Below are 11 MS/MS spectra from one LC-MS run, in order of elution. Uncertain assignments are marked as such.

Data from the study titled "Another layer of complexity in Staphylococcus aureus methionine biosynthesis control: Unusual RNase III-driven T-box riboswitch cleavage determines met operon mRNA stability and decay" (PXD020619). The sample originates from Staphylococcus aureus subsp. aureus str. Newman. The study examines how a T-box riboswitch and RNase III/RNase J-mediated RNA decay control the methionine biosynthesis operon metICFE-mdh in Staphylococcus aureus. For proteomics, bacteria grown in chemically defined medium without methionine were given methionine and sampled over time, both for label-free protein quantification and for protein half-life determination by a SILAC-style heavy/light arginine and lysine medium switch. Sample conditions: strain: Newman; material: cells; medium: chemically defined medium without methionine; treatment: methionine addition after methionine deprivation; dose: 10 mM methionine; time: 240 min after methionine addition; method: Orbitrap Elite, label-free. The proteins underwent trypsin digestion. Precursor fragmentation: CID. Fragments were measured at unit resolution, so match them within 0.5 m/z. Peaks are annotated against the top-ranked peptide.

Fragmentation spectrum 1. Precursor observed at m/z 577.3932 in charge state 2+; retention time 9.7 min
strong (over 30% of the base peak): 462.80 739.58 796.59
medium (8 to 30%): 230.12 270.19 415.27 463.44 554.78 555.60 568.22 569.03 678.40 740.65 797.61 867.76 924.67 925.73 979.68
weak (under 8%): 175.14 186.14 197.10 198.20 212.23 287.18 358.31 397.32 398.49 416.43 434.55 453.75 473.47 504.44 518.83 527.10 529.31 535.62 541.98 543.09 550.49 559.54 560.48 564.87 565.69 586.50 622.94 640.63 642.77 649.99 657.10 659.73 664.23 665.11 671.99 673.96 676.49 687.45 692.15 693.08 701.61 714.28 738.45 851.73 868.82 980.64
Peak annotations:
175.14  y1
212.23  b2-H2O
230.12  b2
397.32  b3-H2O
415.27  b3
462.80  y7++
529.31  y4
568.22  parent-H2O++
738.45  b6
739.58  y6
740.65  y6 13C
924.67  y7
925.73  y7 13C
979.68  b8
980.64  b8 13C
Proposed peptide: TKK[+57.0215]PILLKR (70%); else anything else (30%)

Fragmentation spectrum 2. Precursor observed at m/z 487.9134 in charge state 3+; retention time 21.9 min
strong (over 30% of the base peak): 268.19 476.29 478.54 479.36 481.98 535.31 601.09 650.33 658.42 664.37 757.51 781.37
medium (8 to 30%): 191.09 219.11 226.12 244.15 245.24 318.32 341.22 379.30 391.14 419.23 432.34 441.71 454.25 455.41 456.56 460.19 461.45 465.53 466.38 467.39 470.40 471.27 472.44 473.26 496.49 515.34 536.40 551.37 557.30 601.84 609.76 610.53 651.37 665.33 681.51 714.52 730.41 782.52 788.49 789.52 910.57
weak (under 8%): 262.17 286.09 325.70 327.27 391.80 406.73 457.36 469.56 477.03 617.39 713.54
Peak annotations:
191.09  y3++
226.12  y2-H2O
244.15  y2
268.19  y5++
325.70  y6++
341.22  b5++
391.14  y7++
406.73  b6++
454.25  b3-NH3
455.41  b7-H2O++
481.98  parent-H2O+++
496.49  y9++
535.31  y5
536.40  y5 13C
609.76  b10++
650.33  y6
651.37  y6 13C
658.42  b11++
664.37  b5-NH3
665.33  b5-NH3 13C
681.51  b5
781.37  y7
782.52  y7 13C
Proposed peptide: [+57.0215]-QREPLMDGPHPK (45%); else QRE[+57.0215]PLMDGPHPK (20%); else anything else (35%)
Same sequence; the site is what is uncertain.

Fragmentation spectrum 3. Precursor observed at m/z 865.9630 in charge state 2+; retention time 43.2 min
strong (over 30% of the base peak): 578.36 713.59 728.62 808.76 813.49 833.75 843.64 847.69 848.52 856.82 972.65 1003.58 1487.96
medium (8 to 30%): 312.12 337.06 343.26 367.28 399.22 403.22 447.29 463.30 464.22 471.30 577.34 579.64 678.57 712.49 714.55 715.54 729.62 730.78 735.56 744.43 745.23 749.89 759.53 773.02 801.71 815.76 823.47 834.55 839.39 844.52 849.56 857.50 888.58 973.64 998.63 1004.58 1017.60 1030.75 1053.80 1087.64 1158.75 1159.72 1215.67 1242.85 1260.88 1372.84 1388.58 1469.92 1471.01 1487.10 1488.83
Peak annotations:
343.26  y3
399.22  b4-H2O
728.62  y7
729.62  y7 13C
759.53  b7
808.76  y15++
843.64  y8
844.52  y8 13C
856.82  parent-H2O++
888.58  b8
972.65  y9
973.64  y9 13C
1003.58  b9
1004.58  b9 13C
1087.64  y10
1215.67  y11
1260.88  b12
1469.92  b14-H2O
1471.01  b14-H2O 13C
1487.96  b14
1488.83  b14 13C
Proposed peptide: DTISVKDEN[+0.9840]GTVKVPK (98%)
Matched intensity: 41% | Organism: Staphylococcus aureus | Stretches of unproven order: T2-V5, G10-V12, P15-K16

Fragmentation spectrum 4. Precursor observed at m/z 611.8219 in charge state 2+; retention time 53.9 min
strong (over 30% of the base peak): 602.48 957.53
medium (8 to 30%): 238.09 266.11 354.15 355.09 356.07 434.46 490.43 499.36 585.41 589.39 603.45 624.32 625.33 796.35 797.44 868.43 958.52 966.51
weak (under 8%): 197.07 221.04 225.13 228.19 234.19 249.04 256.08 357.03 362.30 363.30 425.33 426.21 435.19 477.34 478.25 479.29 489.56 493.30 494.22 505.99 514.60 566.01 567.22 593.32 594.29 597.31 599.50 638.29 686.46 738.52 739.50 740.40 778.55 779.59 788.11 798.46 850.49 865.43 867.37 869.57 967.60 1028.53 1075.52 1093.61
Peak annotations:
238.09  a2
266.11  b2
585.41  y5
602.48  parent-H2O++
638.29  b5
850.49  b7
957.53  y8
958.52  y8 13C
1028.53  y9
Proposed peptide: H[+57.0215]APC[+57.0215]DVLVVR (45%); else [+57.0215]-HAPC[+57.0215]DVLVVR (45%)
Same sequence; the site is what is uncertain.
Organism: Staphylococcus aureus

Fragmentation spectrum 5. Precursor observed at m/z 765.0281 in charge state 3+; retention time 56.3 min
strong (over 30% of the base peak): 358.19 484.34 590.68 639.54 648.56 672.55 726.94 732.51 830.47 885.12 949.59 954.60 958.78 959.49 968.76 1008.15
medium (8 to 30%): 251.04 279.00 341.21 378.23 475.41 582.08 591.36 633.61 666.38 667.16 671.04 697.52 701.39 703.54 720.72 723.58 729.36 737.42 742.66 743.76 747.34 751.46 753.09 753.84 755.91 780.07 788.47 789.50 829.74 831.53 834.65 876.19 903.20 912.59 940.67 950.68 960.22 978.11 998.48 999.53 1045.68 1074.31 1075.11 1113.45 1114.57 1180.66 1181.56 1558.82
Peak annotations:
251.04  a2
279.00  b2
341.21  y3-NH3
358.19  y3
378.23  b3
484.34  y9++
590.68  y12++ or y17+++
639.54  y18+++ or y13-H2O++
648.56  y13++
672.55  y19+++
726.94  y20+++
729.36  y7
732.51  b13++
830.47  y8
831.53  y8 13C
834.65  y16++
885.12  y17++
958.78  y18++
959.49  b18-H2O++
968.76  b18++
998.48  b8
999.53  b8 13C
1008.15  y19++
1074.31  b20++
1113.45  b9
1114.57  b9 13C
1180.66  y12
Proposed peptide: DYVFTEKDN[+0.9840]GGVHTNSGIPNK (95%)
Matched intensity: 59% | Organism: Staphylococcus aureus | Stretches of unproven order: E6-D8, G10-V12, N15-I18, P19-N20

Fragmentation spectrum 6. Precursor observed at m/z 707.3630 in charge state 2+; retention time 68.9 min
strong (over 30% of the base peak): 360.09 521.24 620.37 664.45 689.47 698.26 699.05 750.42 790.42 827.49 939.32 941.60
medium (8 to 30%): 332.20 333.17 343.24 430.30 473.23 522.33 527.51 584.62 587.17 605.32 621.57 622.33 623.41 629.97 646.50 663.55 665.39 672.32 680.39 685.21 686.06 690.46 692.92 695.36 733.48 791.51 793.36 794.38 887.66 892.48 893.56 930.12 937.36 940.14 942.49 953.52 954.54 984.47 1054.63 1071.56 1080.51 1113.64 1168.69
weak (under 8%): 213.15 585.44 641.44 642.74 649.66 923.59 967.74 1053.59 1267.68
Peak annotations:
213.15  b2
332.20  a3
343.24  y3
360.09  b3
430.30  y4
473.23  b4
629.97  y11++
664.45  y6
665.39  y6 13C
698.26  parent-H2O++
733.48  b6-NH3
750.42  b6
827.49  y7
923.59  y8-H2O
941.60  y8
942.49  y8 13C
984.47  b8
1053.59  b9-H2O
1054.63  y9
1071.56  b9
1168.69  b10
1267.68  b11
Proposed peptide: [+26.0157]-EGFINYPHSPVK (90%)
Matched intensity: 45% | Organism: Staphylococcus aureus | Stretches of unproven order: P7-H8

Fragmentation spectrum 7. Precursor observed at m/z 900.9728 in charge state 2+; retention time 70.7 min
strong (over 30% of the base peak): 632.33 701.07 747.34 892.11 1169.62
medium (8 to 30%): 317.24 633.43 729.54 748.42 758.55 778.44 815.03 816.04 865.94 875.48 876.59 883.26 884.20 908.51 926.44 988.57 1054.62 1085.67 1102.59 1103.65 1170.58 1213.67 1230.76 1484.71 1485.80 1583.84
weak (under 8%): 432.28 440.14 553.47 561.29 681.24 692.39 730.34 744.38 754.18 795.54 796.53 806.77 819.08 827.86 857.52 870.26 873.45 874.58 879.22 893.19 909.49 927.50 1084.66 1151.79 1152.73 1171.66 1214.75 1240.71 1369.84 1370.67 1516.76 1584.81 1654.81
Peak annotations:
317.24  y3
432.28  y4
440.14  b5-H2O
561.29  y5
632.33  y6
633.43  y6 13C
681.24  b7-H2O
701.07  y13++
747.34  y7
748.42  y7 13C
758.55  y14++
795.54  b8-H2O
796.53  b8-NH3
815.03  y15++
857.52  y8-H2O
865.94  y16++
875.48  y8
876.59  y8 13C
892.11  parent-H2O++
908.51  b9-H2O
926.44  b9
927.50  b9 13C
988.57  y9
1054.62  b10
1084.66  y10-H2O
1102.59  y10
1103.65  y10 13C
1152.73  b11-NH3
1169.62  b11
1170.58  b11 13C
1213.67  y11-NH3
1214.75  y11-NH3 13C
1230.76  y11
1240.71  b12
1369.84  b13
1370.67  b13 13C
1484.71  b14
1485.80  b14 13C
1583.84  b15
1584.81  b15 13C
1654.81  b16
Proposed peptide: ATIDGLQNLKN[+0.9840]AEDVAK (99%)
Matched intensity: 81% | Organism: Staphylococcus aureus | Stretches of unproven order: G5-L6

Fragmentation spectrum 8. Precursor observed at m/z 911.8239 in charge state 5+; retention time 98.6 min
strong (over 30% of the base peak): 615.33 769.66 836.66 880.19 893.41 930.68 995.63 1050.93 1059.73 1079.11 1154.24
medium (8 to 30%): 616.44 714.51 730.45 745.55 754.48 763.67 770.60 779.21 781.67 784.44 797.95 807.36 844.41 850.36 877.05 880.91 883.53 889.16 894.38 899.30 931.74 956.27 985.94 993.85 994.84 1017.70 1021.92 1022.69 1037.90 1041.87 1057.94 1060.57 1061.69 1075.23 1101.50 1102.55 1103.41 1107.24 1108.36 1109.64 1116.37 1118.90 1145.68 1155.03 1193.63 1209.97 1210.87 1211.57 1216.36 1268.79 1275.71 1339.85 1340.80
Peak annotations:
615.33  y5
616.44  y5 13C
730.45  y6
836.66  y14++
880.19  y15++
930.68  y16++
1059.73  y18++
1101.50  y9
1102.55  y9 13C
1211.57  b11-H2O
1216.36  y21++
Proposed peptide: QNIDDSVEQAEESKGHLQDEAIEETSDENVIEEIDPKDQK at M+1 (80%); else anything else (20%)

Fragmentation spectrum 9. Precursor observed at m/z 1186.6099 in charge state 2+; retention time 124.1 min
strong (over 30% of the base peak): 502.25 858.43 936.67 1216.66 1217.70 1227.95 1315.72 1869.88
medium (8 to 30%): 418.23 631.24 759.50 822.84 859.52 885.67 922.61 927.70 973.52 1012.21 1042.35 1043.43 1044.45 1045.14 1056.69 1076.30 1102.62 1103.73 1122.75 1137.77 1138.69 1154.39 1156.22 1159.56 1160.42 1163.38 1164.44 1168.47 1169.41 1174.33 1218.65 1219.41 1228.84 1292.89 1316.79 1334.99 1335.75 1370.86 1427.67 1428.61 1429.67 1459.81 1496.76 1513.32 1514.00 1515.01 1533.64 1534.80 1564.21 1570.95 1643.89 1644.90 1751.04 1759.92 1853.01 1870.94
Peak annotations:
502.25  y4
631.24  y5
759.50  y6
858.43  y7
859.52  y7 13C
936.67  y16++
973.52  y8
1056.69  b10
1137.77  b11-H2O
1138.69  b11-NH3
1159.56  y9
1160.42  y9 13C
1216.66  y10
1217.70  y10 13C
1315.72  y11
1316.79  y11 13C
1428.61  y12
1429.67  y12 13C
1496.76  b14-NH3
1643.89  y14
1644.90  y14 13C
1853.01  b17-NH3
1869.88  b17
1870.94  b17 13C
Proposed peptide: GIITDLDNTLVGWDVKEPTER at M+1 (80%); else GIITDLDN[+0.9840]TLVGWDVKEPTER (15%)
Deamidation and a 13C precursor both add about 1 Da.
Organism: Staphylococcus aureus

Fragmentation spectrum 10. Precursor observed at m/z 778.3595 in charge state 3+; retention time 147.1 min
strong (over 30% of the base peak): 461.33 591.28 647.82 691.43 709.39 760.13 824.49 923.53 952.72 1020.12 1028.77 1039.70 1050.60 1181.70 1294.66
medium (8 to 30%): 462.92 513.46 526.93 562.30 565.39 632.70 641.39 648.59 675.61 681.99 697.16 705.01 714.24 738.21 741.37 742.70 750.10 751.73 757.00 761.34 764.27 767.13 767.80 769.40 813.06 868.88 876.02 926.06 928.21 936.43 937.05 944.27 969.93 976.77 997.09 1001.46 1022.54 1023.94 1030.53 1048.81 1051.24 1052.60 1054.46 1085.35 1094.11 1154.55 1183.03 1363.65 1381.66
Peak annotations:
461.33  y4
562.30  y5
565.39  b5
591.28  b10++
641.39  y11++
647.82  b11++
691.43  b12++
709.39  y6
813.06  b14++
824.49  y7 or b7
923.53  b8
928.21  b16-H2O++
937.05  b16++
952.72  y8
1022.54  y9-NH3
1028.77  y18++
1039.70  y9
1050.60  b18++
1052.60  b9
1094.11  b19++
1181.70  b10
1294.66  b11
1381.66  b12
Proposed peptide: [+57.0215]-GYSAEQMVEELSQDFTNISK (45%); else GYSAE[+57.0215]QMVEELSQDFTNISK (5%); else GYSAEQM[+57.0215]VEELSQDFTNISK (5%); else anything else (45%)
Same sequence; the site is what is uncertain.

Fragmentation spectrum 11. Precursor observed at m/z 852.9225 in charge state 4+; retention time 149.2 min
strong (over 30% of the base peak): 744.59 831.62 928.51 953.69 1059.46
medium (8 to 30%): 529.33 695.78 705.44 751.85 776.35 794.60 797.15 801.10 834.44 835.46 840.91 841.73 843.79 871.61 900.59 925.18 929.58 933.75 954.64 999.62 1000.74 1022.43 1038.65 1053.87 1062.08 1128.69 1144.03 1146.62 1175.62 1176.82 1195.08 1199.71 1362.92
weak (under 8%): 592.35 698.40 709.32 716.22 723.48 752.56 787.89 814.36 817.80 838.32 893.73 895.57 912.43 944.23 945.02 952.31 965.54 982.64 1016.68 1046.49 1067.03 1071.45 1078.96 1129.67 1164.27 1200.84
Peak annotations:
592.35  b5-H2O
698.40  y5
709.32  b6
744.59  y12++
751.85  b13++
797.15  y6
801.10  y13++
895.57  b16-H2O++
900.59  y23+++
925.18  y15++
933.75  y24+++
953.69  y16++
982.64  y25+++
1059.46  y27+++
1067.03  y18++
1146.62  b10
Proposed peptide: TMDDFVKPVIENLGFTIGEDIYLVHC[+57.0215]PER at M+1 (98%)
Matched intensity: 40% | Organism: Staphylococcus aureus | Stretches of unproven order: T1-M2, K7-I10, N12-L13, F15-T16, G18-L23, H25-R29